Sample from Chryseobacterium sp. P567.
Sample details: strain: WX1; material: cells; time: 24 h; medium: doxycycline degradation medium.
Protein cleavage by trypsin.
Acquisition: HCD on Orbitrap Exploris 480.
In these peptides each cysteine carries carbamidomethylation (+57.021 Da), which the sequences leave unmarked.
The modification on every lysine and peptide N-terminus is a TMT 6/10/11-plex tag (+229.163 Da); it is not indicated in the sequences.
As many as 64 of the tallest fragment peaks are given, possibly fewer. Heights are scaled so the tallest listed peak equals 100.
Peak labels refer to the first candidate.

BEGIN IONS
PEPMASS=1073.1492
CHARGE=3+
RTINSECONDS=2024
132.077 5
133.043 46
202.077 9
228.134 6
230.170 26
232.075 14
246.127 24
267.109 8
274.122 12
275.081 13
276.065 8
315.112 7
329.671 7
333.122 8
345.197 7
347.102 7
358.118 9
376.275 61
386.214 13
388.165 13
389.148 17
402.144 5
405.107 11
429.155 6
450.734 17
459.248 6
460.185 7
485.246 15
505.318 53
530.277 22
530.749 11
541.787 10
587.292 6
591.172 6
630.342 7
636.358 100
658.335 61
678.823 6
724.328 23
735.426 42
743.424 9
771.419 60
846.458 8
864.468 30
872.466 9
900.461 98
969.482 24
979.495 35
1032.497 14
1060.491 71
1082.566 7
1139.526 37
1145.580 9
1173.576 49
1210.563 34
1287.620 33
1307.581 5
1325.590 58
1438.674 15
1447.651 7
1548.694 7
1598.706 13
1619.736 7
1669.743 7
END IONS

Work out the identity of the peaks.
- y1, 376.275
- y2, 505.318
- y3, 636.358
- y4, 735.426
- y5, 864.468
- y6, 979.495
- y7, 1139.526
- y8, 1210.563
- y9, 1325.590
- y10, 1438.674
- y11, 1598.706
- y12, 1669.743
- b1, 345.197
- b3, 530.277
- b4, 658.335
- b5, 771.419
- b6, 900.461
- b7, 1060.491
- b8, 1173.576
- b9, 1287.620
- b10, 1447.651
- b11, 1548.694
- b12, 1619.736
- y5-H2O, 846.458
- y9-H2O, 1307.581
- a4, 630.342
- a5, 743.424
- a6, 872.466
- a7, 1032.497
- a8, 1145.580
- int. IN, 228.134
- int. AC, 232.075
- int. CI-CO, 246.127
- int. CI, 274.122
- int. NC, 275.081
- int. CD, 276.065
- int. CTA-H2O, 315.112
- int. CTA, 333.122
- int. DAC, 347.102
- int. CIN, 388.165
- int. CID, 389.148
- int. CDE, 405.107
- int. ACID, 460.185
- immonium C(cam), 133.043
- intact tag, 230.170

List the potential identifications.
DGQQLECINCTACIDACDEVMEK, 0.99

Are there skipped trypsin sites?
No missed sites.

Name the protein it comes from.
Cytochrome c oxidase accessory protein CcoG (ccoG, A0AAD0YWJ2, Chryseobacterium indologenes), residues 298 to 320.

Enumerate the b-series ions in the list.
b1, b3, b4, b5, b6, b7, b8, b9, b10, b11 and b12.

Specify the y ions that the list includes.
y1, y2, y3, y4, y5, y6, y7, y8, y9, y10, y11 and y12.